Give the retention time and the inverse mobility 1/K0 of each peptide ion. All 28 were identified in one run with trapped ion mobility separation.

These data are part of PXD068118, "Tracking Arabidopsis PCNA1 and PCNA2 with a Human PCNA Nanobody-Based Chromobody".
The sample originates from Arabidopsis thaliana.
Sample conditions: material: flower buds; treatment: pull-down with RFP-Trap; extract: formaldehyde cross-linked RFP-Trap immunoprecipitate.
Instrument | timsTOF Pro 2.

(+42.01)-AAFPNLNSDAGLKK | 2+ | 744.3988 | 46.1 min | 1.054
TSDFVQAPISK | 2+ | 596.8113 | 29.2 min | 0.904
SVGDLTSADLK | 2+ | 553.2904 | 28.3 min | 0.867
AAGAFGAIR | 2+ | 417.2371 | 25.4 min | 0.790
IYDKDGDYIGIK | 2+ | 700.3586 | 27.4 min | 0.987
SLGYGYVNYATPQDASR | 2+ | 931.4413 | 38.2 min | 1.115
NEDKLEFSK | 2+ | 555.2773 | 18.9 min | 0.877
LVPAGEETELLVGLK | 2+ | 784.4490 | 64.5 min | 1.058
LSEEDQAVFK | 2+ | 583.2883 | 24.1 min | 0.886
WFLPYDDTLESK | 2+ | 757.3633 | 65.5 min | 1.028
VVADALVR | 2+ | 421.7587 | 24.9 min | 0.784
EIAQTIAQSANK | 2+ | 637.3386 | 20.1 min | 0.917
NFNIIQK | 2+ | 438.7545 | 30.2 min | 0.785
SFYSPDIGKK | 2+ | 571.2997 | 22.5 min | 0.897
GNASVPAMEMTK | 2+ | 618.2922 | 25.4 min | 0.903
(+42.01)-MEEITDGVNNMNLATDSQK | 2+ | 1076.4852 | 64.0 min | 1.216
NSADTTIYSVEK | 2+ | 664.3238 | 22.5 min | 0.918
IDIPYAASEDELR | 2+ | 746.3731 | 48.4 min | 1.008
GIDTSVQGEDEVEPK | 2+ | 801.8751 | 22.2 min | 1.013
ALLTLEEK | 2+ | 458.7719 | 36.2 min | 0.812
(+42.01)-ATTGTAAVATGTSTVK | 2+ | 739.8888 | 24.6 min | 1.099
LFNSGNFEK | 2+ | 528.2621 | 26.4 min | 0.853
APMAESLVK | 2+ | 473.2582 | 26.1 min | 0.813
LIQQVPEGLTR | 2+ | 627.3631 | 33.6 min | 0.922
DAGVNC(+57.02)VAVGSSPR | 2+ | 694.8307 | 19.0 min | 0.954
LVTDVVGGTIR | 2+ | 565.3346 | 38.1 min | 0.871
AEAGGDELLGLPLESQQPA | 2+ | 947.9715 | 68.3 min | 1.125
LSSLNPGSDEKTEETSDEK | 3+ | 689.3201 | 14.8 min | 0.871